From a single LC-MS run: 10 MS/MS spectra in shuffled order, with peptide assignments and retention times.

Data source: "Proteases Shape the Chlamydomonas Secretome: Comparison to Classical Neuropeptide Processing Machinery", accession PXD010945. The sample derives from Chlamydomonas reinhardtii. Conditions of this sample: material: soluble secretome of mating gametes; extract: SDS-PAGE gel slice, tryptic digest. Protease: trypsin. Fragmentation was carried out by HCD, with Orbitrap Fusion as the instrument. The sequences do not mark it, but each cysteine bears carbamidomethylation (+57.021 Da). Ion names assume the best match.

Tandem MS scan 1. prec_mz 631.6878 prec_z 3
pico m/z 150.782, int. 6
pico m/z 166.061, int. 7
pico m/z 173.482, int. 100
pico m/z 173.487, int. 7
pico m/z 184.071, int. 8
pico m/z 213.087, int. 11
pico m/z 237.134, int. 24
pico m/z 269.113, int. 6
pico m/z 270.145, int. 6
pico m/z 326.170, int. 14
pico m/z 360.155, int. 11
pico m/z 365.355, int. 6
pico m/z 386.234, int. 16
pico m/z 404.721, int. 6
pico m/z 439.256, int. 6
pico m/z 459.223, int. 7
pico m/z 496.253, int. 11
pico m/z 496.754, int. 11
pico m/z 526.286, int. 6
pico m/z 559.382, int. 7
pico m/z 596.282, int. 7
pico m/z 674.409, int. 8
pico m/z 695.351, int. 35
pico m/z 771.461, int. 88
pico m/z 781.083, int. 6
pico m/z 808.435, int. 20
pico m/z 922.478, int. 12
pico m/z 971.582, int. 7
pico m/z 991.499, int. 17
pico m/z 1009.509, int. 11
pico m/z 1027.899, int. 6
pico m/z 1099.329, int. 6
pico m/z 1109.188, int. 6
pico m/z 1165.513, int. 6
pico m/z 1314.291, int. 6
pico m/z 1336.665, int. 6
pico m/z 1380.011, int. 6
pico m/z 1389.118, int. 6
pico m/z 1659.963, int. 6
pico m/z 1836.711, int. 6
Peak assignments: 559.382 -> y5+ | 674.409 -> y6+ +D | 771.461 -> y7+ +P | 386.234 -> y7++ | 971.582 -> y9+ +SL | 237.134 -> b2+ +VH | 596.282 -> b5+ +PDF | 695.351 -> b6+ +V | 808.435 -> b7+ +L | 404.721 -> b7++ | 922.478 -> b8+ +N | 1009.509 -> b9+ +S | 991.499 -> b9-H2O+ | 496.253 -> b9-H2O++ | 213.087 -> internal-PD | 326.170 -> internal-LPD | 360.155 -> internal-PDF | 439.256 -> internal-LPDL | 459.223 -> internal-PDFV | 526.286 -> internal-PDLLS | 496.754 -> b9-H2O++ isotope
Putative IDs: {"VHPDFVLNSLPDLLSVK": "confident"}
RT (min): 116.0

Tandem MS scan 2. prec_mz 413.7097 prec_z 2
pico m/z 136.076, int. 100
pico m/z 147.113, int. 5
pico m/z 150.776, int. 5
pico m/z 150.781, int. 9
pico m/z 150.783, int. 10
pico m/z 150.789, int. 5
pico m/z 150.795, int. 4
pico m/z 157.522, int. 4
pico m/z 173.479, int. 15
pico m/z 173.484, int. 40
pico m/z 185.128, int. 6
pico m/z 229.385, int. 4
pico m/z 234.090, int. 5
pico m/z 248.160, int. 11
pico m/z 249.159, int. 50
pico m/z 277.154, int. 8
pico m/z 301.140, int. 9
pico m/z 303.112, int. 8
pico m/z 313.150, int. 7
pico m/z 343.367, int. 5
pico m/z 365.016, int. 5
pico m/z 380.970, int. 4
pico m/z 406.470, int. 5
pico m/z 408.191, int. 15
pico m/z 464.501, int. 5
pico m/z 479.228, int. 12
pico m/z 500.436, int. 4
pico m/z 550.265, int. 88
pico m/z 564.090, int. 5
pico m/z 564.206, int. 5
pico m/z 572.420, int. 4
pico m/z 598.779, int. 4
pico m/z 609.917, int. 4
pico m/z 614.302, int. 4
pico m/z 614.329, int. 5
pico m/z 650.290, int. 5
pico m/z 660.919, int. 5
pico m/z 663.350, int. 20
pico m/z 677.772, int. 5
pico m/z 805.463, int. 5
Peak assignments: 147.113 -> y1+ +K | 248.160 -> y2+ +T | 408.191 -> y3+ +C | 479.228 -> y4+ +A | 550.265 -> y5+ +A | 663.350 -> y6+ +L | 277.154 -> b2+ +YL | 249.159 -> a2+ | 185.128 -> internal-LA | 303.112 -> internal-AAC | 136.076 -> Y immonium
Putative IDs: {"YLAACTK": "confident"}
RT (min): 22.9

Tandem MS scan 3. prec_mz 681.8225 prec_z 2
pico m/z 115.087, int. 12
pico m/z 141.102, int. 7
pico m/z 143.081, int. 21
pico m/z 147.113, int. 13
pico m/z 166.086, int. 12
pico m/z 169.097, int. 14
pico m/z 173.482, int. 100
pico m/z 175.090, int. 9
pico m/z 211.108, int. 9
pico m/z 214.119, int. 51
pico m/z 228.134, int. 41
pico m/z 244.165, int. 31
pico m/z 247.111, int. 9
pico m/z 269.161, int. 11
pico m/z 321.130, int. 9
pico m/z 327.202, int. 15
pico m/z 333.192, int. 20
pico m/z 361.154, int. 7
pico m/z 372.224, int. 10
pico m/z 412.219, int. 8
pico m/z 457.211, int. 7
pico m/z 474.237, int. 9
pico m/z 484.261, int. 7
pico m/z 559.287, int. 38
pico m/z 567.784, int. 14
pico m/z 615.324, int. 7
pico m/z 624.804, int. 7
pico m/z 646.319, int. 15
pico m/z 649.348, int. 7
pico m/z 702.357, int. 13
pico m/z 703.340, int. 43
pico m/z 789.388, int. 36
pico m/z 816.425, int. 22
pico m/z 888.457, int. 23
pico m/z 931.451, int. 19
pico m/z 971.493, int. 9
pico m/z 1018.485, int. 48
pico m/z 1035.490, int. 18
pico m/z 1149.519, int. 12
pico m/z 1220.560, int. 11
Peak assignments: 147.113 -> y1+ +K | 333.192 -> y2+ +W | 559.287 -> y4+ +PE | 646.319 -> y5+ +S | 703.340 -> y6+ +G | 816.425 -> y7+ +L | 931.451 -> y8+ +D | 1018.485 -> y9+ +S | 1149.519 -> y10+ +M | 1220.560 -> y11+ +A | 143.081 -> b2+ +AA | 214.119 -> b3+ +A | 115.087 -> a2+ | 361.154 -> internal-AAMS
Putative IDs: {"AAAMSDLGSPEWK": "confident"}
Probably mixed in: LNVM(ox)VSSGWGAPK, charge 2, m/z 681.35; its peaks: 228.134 -> b2+ | 244.165 -> y2+ | 327.202 -> b3+ | 372.224 -> y4+ | 474.237 -> b4+ | 615.324 -> y6+ | 702.357 -> y7+ | 789.388 -> y8+ | 888.457 -> y9+ | 1035.490 -> y10+
RT (min): 72.1

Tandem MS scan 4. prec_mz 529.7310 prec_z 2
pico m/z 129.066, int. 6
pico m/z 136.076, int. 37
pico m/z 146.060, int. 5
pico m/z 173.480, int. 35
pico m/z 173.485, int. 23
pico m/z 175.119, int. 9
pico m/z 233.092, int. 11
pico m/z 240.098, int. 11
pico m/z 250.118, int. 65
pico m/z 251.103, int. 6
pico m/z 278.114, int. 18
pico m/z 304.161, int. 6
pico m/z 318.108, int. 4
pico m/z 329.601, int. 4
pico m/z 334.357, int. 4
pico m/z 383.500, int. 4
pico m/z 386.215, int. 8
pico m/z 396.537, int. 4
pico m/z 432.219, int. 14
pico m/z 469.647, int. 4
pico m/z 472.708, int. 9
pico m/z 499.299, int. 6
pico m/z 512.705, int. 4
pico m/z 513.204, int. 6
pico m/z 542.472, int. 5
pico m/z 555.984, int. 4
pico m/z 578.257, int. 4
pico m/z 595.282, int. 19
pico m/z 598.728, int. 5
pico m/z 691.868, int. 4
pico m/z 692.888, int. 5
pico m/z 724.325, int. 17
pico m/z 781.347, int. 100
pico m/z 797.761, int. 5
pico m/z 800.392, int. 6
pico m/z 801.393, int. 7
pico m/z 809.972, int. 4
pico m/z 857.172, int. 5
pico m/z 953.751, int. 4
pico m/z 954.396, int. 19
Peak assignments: 175.119 -> y1+ +R | 304.161 -> y2+ +E | 432.219 -> y3+ +Q | 595.282 -> y4+ +Y | 724.325 -> y5+ +E | 781.347 -> y6+ +G | 472.708 -> y7++ +Y | 278.114 -> b2+ +NY | 578.257 -> y4-NH3+ | 318.108 -> b3-NH3+ | 250.118 -> a2+ | 136.076 -> Y immonium
Putative IDs: {"NYGEYQER": "confident"}
RT (min): 25.7

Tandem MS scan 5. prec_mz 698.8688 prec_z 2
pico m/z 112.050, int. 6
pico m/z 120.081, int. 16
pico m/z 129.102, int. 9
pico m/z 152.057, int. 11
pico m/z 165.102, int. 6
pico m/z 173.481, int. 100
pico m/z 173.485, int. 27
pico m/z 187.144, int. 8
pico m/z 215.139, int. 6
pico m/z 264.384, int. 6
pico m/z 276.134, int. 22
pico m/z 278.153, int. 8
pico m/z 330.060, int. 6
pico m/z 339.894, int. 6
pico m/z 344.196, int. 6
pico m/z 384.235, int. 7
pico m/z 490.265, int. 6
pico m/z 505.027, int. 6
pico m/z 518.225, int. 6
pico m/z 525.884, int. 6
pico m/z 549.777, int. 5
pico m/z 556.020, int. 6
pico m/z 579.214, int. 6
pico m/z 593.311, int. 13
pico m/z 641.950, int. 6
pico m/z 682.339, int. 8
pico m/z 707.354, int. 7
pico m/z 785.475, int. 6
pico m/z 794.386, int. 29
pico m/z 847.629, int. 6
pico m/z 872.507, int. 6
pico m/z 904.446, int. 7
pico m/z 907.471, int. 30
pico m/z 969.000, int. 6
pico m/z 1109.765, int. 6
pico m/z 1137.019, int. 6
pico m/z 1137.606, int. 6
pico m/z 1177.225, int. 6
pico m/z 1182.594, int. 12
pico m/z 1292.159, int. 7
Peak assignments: 278.153 -> y2+ +MK | 593.311 -> y5+ +PAF | 707.354 -> y6+ +N | 794.386 -> y7+ +S | 907.471 -> y8+ +L | 1182.594 -> y10+ +FQ | 215.139 -> b2+ +LT | 490.265 -> b4+ +FQ | 129.102 -> y1-H2O+ | 344.196 -> b3-H2O+ | 187.144 -> a2+ | 120.081 -> F immonium
Putative IDs: {"LTFQLSNPAFMK": "confident"}
RT (min): 102.2

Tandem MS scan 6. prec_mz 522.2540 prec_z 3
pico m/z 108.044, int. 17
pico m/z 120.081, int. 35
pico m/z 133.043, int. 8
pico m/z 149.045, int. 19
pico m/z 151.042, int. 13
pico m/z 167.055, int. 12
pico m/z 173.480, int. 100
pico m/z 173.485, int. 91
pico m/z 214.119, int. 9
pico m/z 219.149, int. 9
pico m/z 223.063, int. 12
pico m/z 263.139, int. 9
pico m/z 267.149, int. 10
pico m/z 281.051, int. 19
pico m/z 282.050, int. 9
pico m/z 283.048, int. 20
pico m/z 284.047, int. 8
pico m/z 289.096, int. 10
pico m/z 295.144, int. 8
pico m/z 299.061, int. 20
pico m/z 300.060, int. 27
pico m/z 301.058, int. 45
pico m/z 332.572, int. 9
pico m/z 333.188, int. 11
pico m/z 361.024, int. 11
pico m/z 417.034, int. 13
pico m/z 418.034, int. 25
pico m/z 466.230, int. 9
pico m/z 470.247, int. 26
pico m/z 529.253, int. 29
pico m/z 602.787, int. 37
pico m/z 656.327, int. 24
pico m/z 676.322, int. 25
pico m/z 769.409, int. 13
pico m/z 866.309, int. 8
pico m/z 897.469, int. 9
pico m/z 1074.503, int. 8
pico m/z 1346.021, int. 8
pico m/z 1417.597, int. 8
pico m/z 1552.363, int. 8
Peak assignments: 333.188 -> y3+ +TGR | 470.247 -> y4+ +H | 656.327 -> y5+ +W | 769.409 -> y6+ +L | 897.469 -> y7+ +Q | 529.253 -> y8++ +C | 602.787 -> y9++ +F | 676.322 -> y10++ +F | 214.119 -> b3+ +GGV | 120.081 -> F immonium | 133.043 -> C(cam) immonium
Putative IDs: {"GGVFFCQLWHTGR": "confident"}
RT (min): 101.6

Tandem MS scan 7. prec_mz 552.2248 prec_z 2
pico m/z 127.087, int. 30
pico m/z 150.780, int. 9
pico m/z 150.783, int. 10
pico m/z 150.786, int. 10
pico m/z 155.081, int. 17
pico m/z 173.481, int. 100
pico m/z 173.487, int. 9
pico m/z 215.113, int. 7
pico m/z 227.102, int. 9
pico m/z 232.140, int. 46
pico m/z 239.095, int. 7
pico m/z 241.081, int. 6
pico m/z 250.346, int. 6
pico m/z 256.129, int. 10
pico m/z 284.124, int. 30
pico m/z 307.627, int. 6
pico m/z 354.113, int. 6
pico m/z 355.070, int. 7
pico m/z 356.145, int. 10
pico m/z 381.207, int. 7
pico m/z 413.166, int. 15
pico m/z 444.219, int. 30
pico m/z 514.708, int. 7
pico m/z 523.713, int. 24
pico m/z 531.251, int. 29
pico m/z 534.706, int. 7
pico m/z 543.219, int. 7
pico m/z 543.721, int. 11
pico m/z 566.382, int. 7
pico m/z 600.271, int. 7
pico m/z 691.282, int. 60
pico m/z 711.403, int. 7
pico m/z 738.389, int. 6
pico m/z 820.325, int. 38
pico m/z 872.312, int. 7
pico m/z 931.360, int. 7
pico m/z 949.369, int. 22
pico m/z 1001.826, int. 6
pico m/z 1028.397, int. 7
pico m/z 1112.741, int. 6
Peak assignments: 232.140 -> y2+ +GR | 444.219 -> y4+ +PD | 531.251 -> y5+ +S | 691.282 -> y6+ +C | 820.325 -> y7+ +E | 949.369 -> y8+ +E | 523.713 -> y9++ +P | 155.081 -> b2+ +GP | 284.124 -> b3+ +E | 413.166 -> b4+ +E | 872.312 -> b8+ | 215.113 -> y2-NH3+ | 931.360 -> y8-H2O+ | 514.708 -> y9-H2O++ | 127.087 -> a2+ | 256.129 -> a3+ | 543.219 -> precursor-H2O++ | 227.102 -> internal-PE | 356.145 -> internal-PEE
Putative IDs: {"GPEECSPDGR": "confident"}
RT (min): 14.8

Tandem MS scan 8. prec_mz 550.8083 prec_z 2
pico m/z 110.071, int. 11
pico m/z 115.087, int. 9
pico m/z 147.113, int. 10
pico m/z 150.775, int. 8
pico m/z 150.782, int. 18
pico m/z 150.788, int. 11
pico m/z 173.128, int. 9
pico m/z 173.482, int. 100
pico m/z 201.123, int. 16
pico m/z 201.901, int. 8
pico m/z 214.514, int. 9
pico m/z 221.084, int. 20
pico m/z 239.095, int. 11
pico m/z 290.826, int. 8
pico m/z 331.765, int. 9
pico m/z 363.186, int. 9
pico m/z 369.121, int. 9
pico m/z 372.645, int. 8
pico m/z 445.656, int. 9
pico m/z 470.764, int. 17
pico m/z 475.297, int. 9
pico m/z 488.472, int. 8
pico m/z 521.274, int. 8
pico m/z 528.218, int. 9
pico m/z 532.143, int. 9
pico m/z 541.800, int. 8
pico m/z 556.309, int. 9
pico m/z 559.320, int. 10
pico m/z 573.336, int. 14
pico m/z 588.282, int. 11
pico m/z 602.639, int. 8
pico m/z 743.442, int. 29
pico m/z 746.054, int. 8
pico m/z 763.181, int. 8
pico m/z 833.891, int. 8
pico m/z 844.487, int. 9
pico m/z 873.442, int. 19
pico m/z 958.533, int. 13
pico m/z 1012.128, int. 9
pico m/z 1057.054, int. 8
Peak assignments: 147.113 -> y1+ +K | 573.336 -> y5+ | 743.442 -> y7+ +GL | 844.487 -> y8+ +T | 958.533 -> y9+ +N | 556.309 -> y5-NH3+ | 470.764 -> y9-H2O++ | 115.087 -> a2+ | 541.800 -> precursor-H2O++
Putative IDs: {"AANTGLQAQVK": "confident"}
RT (min): 32.4

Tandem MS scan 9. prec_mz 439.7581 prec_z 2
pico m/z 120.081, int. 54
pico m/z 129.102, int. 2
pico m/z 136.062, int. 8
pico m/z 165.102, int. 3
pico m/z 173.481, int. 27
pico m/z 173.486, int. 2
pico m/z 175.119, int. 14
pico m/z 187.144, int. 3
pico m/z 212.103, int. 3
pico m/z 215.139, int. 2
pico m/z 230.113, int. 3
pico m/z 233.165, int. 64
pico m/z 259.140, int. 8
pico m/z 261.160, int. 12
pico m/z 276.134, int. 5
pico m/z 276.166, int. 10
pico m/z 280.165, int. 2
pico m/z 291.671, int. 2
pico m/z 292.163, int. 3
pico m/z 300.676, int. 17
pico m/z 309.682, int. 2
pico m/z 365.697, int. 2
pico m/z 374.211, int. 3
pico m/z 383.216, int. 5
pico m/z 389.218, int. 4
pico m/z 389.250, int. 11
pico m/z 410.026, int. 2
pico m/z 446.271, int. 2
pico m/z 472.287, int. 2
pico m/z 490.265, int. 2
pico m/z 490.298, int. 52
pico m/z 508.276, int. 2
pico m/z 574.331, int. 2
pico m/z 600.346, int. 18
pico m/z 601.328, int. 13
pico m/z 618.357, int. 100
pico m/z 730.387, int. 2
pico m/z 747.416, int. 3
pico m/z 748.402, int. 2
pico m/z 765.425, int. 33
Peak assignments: 175.119 -> y1+ +R | 276.166 -> y2+ +T | 389.250 -> y3+ +L | 490.298 -> y4+ +T | 618.357 -> y5+ +Q | 309.682 -> y5++ | 765.425 -> y6+ +F | 383.216 -> y6++ | 261.160 -> b2+ +LF | 389.218 -> b3+ +Q | 490.265 -> b4+ +T | 259.140 -> y2-NH3+ | 472.287 -> y4-H2O+ | 600.346 -> y5-H2O+ | 601.328 -> y5-NH3+ | 300.676 -> y5-H2O++ | 747.416 -> y6-H2O+ | 748.402 -> y6-NH3+ | 374.211 -> y6-H2O++ | 233.165 -> a2+ | 187.144 -> internal-TL-CO | 212.103 -> internal-QT-H2O | 215.139 -> internal-TL | 230.113 -> internal-QT | 276.134 -> internal-FQ | 120.081 -> F immonium
Putative IDs: {"LFQTLTR": "confident"}
RT (min): 58.5

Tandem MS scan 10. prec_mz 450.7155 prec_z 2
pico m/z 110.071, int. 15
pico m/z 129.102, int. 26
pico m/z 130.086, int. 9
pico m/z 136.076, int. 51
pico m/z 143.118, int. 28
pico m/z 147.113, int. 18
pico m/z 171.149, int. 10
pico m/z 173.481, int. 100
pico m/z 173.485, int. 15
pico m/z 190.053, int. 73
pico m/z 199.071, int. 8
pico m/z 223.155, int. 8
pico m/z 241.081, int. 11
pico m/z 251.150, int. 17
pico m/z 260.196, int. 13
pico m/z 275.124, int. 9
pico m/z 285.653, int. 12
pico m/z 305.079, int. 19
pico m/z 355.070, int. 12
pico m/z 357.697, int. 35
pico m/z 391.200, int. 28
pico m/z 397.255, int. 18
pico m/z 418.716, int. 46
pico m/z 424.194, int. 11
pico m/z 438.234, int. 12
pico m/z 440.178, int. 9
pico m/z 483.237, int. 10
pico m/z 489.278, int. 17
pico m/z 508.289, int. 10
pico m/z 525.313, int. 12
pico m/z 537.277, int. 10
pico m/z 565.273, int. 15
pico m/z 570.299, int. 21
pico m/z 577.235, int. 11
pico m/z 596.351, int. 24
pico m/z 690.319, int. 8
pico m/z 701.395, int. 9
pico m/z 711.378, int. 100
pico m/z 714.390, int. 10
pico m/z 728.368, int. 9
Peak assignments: 147.113 -> y1+ +K | 260.196 -> y2+ +L | 397.255 -> y3+ +H | 525.313 -> y4+ +Q | 596.351 -> y5+ +A | 711.378 -> y6+ +D | 190.053 -> b1+ +(ac)-M(ox) | 305.079 -> b2+ +D | 129.102 -> y1-H2O+ | 130.086 -> y1-NH3+ | 508.289 -> y4-NH3+ | 241.081 -> b2-CH4SO+ | 440.178 -> b4-CH4SO+ | 577.235 -> b5-CH4SO+ | 690.319 -> b6-CH4SO+ | 418.716 -> precursor-CH4SO++ | 110.071 -> H immonium
Putative IDs: {"(ac)-M(ox)DAQHLK": "confident"}
RT (min): 19.1